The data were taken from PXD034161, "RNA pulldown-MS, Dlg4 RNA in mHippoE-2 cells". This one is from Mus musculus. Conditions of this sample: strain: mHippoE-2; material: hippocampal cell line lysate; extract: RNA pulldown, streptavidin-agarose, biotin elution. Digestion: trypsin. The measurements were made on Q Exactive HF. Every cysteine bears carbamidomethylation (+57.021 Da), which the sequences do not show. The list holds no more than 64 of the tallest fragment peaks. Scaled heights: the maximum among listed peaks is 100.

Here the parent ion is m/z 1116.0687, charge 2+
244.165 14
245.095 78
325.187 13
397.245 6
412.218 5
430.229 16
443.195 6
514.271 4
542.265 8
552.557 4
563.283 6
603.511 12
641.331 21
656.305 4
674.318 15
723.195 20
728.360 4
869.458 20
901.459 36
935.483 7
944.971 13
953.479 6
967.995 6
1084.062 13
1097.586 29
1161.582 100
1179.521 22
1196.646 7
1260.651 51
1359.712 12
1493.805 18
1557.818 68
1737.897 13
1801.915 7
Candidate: LTQSPM[Oxidation]PTVVPETTVAM[Oxidation]ATPK
Probability: 90%
Formula: C96H163N23O33S2 | Calculated mass: 2230.1225 Da | Error: +0.2 ppm | Share of listed intensity explained: 84% | Cleavages seen: 9 of 20 | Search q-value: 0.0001 | Measured neutral mass: 2230.123 Da | Stretches of unproven order: L1-Q3, P5-M6, P7-T8, P11-E12, T13-A16, M17-T19, P20-K21
Assignments:
ion	m/z
y11	1161.582
int PM[Oxidation]	245.095
y15	1557.818
y12	1260.651
y17 2+	901.459
y11-CH4SO	1097.586
int PM[Oxidation]PTVV	641.331
y17-CH4SO 2+	869.458
b4	430.229
b6	674.318
y2	244.165
precursor-CH4SO 2+	1084.062
y18 2+	944.971
b3-H2O	325.187
y13	1359.712
int PM[Oxidation]PTV	542.265
y17	1801.915
y9	935.483
y12-CH4SO	1196.646
int PTVV	397.245
b9-H2O	953.479
int PM[Oxidation]PT	443.195
y5	563.283
b4-H2O	412.218
b6-H2O	656.305